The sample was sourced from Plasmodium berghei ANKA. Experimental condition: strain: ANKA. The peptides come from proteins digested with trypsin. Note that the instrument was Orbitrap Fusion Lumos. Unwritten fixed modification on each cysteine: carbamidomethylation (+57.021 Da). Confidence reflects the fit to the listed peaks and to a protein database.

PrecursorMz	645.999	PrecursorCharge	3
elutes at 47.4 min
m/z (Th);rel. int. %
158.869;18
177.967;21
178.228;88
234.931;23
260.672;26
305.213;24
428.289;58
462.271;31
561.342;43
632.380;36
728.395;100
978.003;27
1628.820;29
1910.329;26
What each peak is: 428.289 (y4+), 728.395 (y7+ +NDA), 462.271 (b4+), 561.342 (b5+ +V), 632.380 (b6+ +A)
Leading candidate: KGYLVAM[+15.9949]TGDGVNDAPALK
Confidence: 90%
Not ruled out: none
Formula: C84H138N22O28S | Theoretical neutral mass: 1934.9772 Da | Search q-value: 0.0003 | Source protein: P-type sodium-transporting ATPase4 (PBANKA_0610400, A0A509AJJ3) | Position in protein: 1084-1102 | Observed mass: 1934.975 Da | Order taken from the database: K1-L4, M7-V12, N13-A15, P16-K19